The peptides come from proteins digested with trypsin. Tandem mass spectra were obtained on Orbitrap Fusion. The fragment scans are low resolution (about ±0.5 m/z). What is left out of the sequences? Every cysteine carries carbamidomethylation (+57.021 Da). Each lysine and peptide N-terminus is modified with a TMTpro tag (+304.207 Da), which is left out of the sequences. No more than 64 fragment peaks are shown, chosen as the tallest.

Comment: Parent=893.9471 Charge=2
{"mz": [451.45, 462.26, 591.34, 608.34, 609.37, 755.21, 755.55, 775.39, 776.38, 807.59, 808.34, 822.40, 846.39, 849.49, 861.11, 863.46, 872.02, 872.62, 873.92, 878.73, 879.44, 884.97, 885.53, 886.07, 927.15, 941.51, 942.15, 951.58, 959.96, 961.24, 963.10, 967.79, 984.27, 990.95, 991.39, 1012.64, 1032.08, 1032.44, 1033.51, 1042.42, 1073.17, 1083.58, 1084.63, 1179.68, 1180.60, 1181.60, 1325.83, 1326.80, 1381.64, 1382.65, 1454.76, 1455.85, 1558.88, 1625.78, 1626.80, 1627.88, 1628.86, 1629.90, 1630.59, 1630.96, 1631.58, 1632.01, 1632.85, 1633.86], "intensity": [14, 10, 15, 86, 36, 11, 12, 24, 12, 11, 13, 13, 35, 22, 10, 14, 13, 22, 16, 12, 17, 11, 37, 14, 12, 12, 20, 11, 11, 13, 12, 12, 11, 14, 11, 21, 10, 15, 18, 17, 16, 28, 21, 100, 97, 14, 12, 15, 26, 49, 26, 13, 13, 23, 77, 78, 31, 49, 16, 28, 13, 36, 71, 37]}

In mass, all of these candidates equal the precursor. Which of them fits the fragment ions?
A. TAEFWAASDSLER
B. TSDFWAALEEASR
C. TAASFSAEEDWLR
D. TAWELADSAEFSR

B, TSDFWAALEEASR.

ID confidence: 0.99
Fragment ions: y4 at 462.26 | y5 at 591.34 | y7 at 775.39 | y8 at 846.39 | y9 at 1032.44 | y10 at 1179.68 | y12 at 1381.64 | b3 at 608.34 | b4 at 755.55 | b5 at 941.51 | b6 at 1012.64 | b7 at 1083.58 | b9 at 1325.83 | b10 at 1454.76 | precursor-H2O++ at 884.97 | b3 isotope at 609.37 | y7 isotope at 776.38 | b7 isotope at 1084.63 | b10 isotope at 1455.85